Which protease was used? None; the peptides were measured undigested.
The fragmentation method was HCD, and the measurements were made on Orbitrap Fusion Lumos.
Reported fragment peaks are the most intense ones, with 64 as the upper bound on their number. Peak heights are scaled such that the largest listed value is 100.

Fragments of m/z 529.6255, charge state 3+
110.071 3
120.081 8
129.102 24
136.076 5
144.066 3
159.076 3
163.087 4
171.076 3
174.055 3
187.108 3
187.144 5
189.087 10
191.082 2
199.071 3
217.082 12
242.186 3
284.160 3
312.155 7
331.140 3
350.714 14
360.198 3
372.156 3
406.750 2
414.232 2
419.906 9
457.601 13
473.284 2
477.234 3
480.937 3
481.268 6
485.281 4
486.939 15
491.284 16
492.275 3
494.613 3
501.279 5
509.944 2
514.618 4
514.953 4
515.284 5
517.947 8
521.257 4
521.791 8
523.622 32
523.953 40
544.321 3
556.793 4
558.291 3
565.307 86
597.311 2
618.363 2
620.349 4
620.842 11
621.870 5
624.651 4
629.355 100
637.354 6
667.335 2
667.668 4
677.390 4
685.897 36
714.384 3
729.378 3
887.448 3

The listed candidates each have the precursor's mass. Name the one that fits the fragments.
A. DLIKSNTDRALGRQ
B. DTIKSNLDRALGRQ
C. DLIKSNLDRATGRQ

Answer: B

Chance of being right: 99%
Fragment annotation:
y11++ 629.355
y10++ 565.307
precursor-NH3+++ 523.953
y12++ 685.897
precursor-H2O+++ 523.622
y13+++ 491.284
y6++ 350.714
y12+++ 457.601
b2 217.082
y11-NH3++ 620.842
a2 189.087
y11+++ 419.906
y9++ 521.791
b3-H2O 312.155
y11-H2O++ 620.349
y10-NH3++ 556.793
y12-NH3++ 677.390
b2-H2O 199.071
y5 544.321
int IK 242.186
y3 360.198
b8 887.448
y4 473.284